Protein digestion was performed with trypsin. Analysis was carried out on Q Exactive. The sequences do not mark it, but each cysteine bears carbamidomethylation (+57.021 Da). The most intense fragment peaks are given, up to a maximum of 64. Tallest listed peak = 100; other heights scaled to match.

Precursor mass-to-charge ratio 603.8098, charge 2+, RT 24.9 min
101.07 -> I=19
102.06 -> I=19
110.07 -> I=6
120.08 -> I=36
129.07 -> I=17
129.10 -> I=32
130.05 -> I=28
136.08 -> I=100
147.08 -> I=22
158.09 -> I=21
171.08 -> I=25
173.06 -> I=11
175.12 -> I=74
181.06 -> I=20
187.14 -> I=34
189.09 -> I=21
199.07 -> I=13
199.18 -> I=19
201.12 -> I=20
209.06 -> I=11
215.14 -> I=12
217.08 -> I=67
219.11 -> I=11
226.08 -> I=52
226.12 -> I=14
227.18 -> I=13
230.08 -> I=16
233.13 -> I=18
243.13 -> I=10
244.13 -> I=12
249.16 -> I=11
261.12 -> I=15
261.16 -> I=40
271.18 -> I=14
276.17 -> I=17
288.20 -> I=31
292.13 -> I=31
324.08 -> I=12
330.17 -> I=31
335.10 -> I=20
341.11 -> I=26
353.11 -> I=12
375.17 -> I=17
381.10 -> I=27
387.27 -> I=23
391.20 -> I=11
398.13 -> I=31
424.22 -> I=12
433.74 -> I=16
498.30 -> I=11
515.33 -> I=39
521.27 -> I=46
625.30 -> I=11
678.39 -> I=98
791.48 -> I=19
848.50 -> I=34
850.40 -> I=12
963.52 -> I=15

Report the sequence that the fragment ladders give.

Precursor at m/z 603.8098 and 2+, hence neutral mass 1205.605 Da.

The y ladder begins at 19.018 (water plus a proton) and is read from the C-terminus:
y1 175.12: +156.10 = R
y2 288.20: +113.08 = L/I
y3 387.27: +99.07 = V
y4 515.33: +128.06 = Q
y5 678.39: +163.06 = Y
y6 791.48: +113.09 = L/I
y7 848.50: +57.02 = G
From the last y ion to the intact peptide (MH+): 358.11 = residues left unassigned

So far the sequence reads {358.11}GLYQVLR, with masses in place of the unread parts. L is written for L/I.

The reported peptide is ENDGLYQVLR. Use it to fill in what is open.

- END: calculated 358.112, observed 358.11
Its calculated mass is 1205.604 Da, and the precursor gives 1205.605.

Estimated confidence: firm, 99%
Ion assignments:
175.12 → y1
288.20 → y2
387.27 → y3
515.33 → y4
678.39 → y5
791.48 → y6
848.50 → y7
158.09 → y1-NH3
271.18 → y2-NH3
498.30 → y4-NH3
226.08 → b2-H2O
341.11 → b3-H2O
398.13 → b4-H2O
102.06 → a1
173.06 → int(DG)
230.08 → int(ND)
292.13 → int(YQ)
391.20 → int(YQV)
101.07 → imm(Q)
136.08 → imm(Y)